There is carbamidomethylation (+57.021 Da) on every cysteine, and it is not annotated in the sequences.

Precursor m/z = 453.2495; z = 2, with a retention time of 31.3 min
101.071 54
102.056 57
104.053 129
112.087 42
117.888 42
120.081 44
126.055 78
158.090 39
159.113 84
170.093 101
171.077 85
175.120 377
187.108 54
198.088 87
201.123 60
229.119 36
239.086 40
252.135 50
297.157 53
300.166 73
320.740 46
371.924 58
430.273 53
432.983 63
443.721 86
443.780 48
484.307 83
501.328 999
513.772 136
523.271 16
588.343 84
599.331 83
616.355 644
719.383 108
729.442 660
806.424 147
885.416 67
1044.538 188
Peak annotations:
- 175.120: y1+ +R
- 430.273: y4+ +IAA
- 588.343: y6+ +GT
- 719.383: y7+ +M
- 806.424: y8+ +S
- 187.108: b2+ +VS
- 158.090: y1-NH3+
- 300.166: y3-NH3+
- 159.113: a2+
- 104.053: Imm-M
- 112.087: Imm-R-NH3
Peptide matches: {"VSMGTIAAR": "99%"}
Modifications: none
Elemental formula: C37H68N12O12S
Theoretical neutral mass: 904.4800 Da
Matched intensity: 23%
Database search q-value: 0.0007
Observed mass: 904.484 Da
Residues whose order the peaks leave open: G4-T5, I6-A8

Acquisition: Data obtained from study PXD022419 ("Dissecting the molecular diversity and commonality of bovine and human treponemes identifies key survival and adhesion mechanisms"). Sample details: material: cell pellet. The protease here was trypsin. Run on Q Exactive.